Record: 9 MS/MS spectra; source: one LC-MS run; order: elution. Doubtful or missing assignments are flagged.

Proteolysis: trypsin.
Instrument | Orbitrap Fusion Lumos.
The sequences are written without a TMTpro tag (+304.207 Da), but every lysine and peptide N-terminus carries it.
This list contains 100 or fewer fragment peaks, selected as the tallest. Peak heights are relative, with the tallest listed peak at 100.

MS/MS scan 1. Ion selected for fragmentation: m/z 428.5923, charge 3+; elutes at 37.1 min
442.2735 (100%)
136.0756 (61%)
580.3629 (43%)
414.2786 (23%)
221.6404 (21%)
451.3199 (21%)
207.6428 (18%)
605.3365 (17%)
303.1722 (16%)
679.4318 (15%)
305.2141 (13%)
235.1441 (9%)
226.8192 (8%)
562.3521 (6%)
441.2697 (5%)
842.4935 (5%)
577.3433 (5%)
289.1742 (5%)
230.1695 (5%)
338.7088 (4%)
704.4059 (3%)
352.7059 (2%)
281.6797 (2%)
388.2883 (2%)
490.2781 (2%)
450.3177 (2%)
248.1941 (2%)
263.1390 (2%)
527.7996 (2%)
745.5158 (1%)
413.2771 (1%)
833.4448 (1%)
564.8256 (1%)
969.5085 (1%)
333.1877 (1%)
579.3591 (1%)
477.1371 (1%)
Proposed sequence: none found

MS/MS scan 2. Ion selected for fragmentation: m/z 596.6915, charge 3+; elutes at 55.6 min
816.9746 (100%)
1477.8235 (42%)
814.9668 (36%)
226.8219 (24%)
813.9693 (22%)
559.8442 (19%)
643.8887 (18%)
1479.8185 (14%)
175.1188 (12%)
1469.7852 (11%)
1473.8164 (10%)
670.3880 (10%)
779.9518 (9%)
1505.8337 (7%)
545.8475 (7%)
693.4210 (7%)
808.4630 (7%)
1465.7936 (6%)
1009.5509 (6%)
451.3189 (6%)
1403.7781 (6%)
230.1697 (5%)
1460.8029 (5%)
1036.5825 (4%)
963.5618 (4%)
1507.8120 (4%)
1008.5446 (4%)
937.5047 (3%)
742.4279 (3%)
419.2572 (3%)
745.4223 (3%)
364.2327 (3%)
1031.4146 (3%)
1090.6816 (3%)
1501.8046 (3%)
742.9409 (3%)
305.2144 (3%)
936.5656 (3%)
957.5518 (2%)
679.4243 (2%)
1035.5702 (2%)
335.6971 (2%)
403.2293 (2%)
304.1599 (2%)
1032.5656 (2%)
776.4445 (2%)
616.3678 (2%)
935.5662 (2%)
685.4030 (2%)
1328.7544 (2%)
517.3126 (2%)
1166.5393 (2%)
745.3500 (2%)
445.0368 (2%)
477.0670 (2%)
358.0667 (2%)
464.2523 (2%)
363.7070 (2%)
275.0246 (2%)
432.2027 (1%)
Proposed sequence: NKD(-18.01)GIPAVVER
How sure: 0.85
Share of listed intensity explained: 18%
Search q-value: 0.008
Assignments:
559.8442: b(5)++
643.8887: b(7)++
175.1188: y(1)
670.3880: y(6)
693.4210: b(8)++
937.5047: y(9)
419.2572: b(1)
305.2144: cleaved tag
335.6971: y(6)++
403.2293: y(3)
304.1599: y(2)
685.4030: y(10)++

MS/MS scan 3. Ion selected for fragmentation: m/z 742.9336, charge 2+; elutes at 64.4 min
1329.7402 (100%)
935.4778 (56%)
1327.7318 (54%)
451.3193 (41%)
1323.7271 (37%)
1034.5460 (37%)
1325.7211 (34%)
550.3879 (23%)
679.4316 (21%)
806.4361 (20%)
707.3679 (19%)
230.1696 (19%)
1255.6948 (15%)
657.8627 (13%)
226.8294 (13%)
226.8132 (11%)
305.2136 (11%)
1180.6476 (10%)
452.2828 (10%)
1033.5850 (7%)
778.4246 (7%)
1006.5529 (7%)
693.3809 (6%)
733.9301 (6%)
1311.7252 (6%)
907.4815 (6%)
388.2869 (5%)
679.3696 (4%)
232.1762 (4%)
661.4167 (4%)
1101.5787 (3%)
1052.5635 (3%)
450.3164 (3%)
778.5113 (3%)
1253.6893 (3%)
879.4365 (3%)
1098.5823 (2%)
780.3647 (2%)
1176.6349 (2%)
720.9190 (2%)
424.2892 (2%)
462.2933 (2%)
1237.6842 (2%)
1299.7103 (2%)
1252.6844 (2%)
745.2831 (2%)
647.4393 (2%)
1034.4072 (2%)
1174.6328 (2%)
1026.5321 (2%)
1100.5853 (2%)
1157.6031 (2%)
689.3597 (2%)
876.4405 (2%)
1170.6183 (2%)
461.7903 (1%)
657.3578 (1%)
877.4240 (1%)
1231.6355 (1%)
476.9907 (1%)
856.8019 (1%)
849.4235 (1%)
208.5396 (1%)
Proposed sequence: FD(-18.01)GTVEVK
How sure: 0.55
Next best: FDGT(-18.01)VEVK (prob. 0.35)
Too few site-determining ions to place the modification firmly.
Assignments (best match):
935.4778: b(6)
451.3193: y(1)
1034.5460: b(7)
550.3879: y(2)
679.4316: y(3)
806.4361: b(5)
707.3679: b(4)
305.2136: cleaved tag
452.2828: b(1)
1033.5850: y(7)
1006.5529: a(7)
733.9301: precursor-H2O++
907.4815: a(6)
679.3696: a(4)
661.4167: y(3)-H2O
424.2892: a(1)
689.3597: b(4)-H2O

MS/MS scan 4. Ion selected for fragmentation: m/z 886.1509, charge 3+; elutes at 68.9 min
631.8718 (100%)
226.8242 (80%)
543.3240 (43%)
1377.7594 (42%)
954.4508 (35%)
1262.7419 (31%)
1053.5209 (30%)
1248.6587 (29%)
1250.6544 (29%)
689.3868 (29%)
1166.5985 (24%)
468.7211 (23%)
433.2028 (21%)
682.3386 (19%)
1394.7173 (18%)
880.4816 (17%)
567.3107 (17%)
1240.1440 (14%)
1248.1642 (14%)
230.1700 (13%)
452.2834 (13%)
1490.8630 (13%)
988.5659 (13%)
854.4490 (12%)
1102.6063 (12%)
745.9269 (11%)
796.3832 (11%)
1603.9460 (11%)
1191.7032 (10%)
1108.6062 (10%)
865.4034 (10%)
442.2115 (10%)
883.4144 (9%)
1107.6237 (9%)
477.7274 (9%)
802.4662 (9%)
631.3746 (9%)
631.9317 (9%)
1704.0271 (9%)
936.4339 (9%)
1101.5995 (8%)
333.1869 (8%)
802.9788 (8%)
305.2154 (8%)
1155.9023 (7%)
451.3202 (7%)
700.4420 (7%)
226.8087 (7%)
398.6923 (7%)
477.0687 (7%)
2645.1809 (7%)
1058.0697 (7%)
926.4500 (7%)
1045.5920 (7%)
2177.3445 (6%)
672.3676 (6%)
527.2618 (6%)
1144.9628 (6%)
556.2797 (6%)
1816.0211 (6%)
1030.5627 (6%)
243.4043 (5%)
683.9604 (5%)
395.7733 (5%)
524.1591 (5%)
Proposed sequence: FDDNSAVLIN(+0.98)ASKEPIGTR
How sure: 0.99
Share of listed intensity explained: 55%
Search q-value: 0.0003
Assignments:
631.8718: y(9)++
543.3240: y(5)
1377.7594: y(10)
954.4508: b(6)
1262.7419: y(9)
1053.5209: b(7)
689.3868: y(10)++
1166.5985: b(8)
682.3386: b(3)
1394.7173: b(10)
880.4816: precursor-NH3+++
567.3107: b(2)
452.2834: b(1)
1490.8630: y(11)
745.9269: y(11)++
796.3832: b(4)
1603.9460: y(12)
1191.7032: y(8)
865.4034: b(5)-H2O
883.4144: b(5)
802.4662: y(12)++
936.4339: b(6)-H2O
333.1869: y(3)
305.2154: cleaved tag
926.4500: a(6)
1045.5920: y(17)++
672.3676: y(6)

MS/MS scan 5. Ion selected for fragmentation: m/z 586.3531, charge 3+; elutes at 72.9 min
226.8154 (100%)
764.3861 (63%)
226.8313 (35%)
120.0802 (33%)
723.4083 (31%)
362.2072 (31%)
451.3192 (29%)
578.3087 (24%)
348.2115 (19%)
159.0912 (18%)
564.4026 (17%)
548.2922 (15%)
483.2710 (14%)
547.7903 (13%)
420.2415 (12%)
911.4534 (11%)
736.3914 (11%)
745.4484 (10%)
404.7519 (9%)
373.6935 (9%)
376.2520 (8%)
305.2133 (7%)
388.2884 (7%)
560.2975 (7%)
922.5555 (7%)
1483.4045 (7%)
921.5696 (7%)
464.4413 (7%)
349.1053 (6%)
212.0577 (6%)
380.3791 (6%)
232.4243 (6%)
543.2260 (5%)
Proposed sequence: ALD(-18.01)HIEEVIK
How sure: 0.85
Share of listed intensity explained: 28%
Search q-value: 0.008
Assignments:
723.4083: b(4)
362.2072: b(4)++
451.3192: y(1)
564.4026: y(2)
548.2922: b(7)++ isotope
483.2710: b(6)++
547.7903: b(7)++
376.2520: b(1)
305.2133: cleaved tag

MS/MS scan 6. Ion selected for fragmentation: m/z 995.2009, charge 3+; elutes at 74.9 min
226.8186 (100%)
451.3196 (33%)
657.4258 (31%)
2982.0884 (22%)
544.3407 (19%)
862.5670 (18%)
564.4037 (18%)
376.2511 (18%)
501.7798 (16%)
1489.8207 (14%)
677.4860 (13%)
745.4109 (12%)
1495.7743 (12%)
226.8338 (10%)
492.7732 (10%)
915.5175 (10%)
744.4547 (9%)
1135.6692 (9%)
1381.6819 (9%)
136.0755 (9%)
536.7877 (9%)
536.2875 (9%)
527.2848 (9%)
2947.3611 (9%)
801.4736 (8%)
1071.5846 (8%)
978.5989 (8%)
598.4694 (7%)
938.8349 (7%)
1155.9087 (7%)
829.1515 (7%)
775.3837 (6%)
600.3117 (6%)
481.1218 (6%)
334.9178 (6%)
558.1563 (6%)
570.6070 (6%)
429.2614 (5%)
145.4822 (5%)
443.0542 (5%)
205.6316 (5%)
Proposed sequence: APALSGNSSYELPAADGTN(+0.98)GQLLK
How sure: 0.90
Share of listed intensity explained: 44%
Assignments:
451.3196: y(1)
657.4258: b(4)
544.3407: b(3)
862.5670: y(5)
564.4037: y(2)
376.2511: b(1)
1489.8207: y(12)
677.4860: y(3)
745.4109: y(12)++
915.5175: b(7)
744.4547: b(5)
1135.6692: y(8)
1381.6819: b(11)
136.0755: imm Y
801.4736: b(6)
1071.5846: b(9)-H2O

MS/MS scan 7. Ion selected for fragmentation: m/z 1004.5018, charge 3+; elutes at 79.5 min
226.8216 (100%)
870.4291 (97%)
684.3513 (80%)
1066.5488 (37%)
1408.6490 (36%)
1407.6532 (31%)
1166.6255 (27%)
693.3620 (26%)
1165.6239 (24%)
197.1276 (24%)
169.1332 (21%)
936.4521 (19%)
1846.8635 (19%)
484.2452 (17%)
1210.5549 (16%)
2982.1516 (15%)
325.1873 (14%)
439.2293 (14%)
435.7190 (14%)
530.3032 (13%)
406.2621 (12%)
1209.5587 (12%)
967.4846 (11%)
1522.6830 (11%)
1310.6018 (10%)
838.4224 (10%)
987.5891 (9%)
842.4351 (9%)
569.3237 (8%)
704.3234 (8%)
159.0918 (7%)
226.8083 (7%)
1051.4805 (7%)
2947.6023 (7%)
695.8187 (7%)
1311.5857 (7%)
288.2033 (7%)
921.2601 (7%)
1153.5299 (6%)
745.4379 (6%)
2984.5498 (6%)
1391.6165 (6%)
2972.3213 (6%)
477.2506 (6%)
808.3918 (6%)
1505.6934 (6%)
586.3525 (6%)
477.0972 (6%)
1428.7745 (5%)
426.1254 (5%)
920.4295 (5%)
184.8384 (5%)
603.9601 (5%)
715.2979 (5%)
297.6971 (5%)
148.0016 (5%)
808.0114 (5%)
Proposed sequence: TYDWPVVPVQNPTGTDQDYGANLR selected as M+1
How sure: 0.90
Next best: TYDWPVVPVQN(+0.98)PTGTDQDYGANLR (prob. 0.05)
Deamidation and a 13C precursor both add about 1 Da.
Share of listed intensity explained: 65%
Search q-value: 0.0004
Assignments (best match):
870.4291: b(4)
684.3513: b(3)
1066.5488: b(6)
1408.6490: y(13) isotope
1407.6532: y(13)
1166.6255: b(7) isotope
693.3620: y(6)
1165.6239: b(7)
197.1276: internal PV
169.1332: internal PV-CO
936.4521: y(8)
1210.5549: y(11) isotope
325.1873: internal PVQ
439.2293: internal PVQN
530.3032: y(5)
406.2621: b(1)
1209.5587: y(11)
967.4846: b(5)
1310.6018: y(12)
842.4351: a(4)
569.3237: b(2)
704.3234: y(13)++
159.0918: imm W
1051.4805: y(9)
695.8187: y(13)-NH3++
288.2033: y(2)
808.3918: y(7)

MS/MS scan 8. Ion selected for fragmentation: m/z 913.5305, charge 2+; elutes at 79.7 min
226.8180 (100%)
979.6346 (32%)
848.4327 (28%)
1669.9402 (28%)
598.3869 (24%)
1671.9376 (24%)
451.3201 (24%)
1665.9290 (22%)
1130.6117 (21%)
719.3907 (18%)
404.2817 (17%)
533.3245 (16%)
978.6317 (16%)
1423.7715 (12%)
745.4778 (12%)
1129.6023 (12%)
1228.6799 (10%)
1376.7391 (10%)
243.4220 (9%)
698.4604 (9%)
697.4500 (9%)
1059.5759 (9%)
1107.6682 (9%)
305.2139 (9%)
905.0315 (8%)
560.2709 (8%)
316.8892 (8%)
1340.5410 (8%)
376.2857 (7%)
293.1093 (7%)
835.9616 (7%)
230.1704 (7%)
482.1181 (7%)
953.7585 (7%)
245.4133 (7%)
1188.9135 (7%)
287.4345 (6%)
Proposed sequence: VQ(+0.98)GEEPLAVFK
How sure: 0.99
Share of listed intensity explained: 35%
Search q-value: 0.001
Assignments:
848.4327: b(5)
598.3869: y(2)
451.3201: y(1)
719.3907: b(4)
404.2817: b(1)
533.3245: b(2)
978.6317: y(6)
1129.6023: b(8)
1228.6799: b(9)
697.4500: y(3)
1107.6682: y(7)
305.2139: cleaved tag
376.2857: a(1)

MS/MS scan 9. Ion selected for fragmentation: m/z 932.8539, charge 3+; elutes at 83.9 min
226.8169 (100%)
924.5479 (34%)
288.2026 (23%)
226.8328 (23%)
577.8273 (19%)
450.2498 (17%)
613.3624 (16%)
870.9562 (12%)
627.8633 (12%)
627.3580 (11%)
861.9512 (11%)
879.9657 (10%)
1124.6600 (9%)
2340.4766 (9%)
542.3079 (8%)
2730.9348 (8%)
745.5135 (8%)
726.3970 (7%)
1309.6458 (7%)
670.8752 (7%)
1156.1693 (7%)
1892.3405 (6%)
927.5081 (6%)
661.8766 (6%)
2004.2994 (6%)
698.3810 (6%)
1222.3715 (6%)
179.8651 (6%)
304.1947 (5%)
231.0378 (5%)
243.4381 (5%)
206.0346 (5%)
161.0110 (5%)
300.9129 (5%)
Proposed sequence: RPPEDAIAVSETTSLPTLPLDLR selected as M+1
How sure: 0.90
Share of listed intensity explained: 46%
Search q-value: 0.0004
Assignments:
924.5479: y(8)
288.2026: y(2)
577.8273: b(8)++
450.2498: b(5)++
613.3624: y(5)
870.9562: b(14)-H2O++
627.8633: b(9)++ isotope
627.3580: b(9)++
879.9657: b(14)++
1124.6600: y(10)
542.3079: b(7)++
726.3970: b(11)-H2O++
670.8752: b(10)++
927.5081: b(15)-H2O++
661.8766: b(10)-H2O++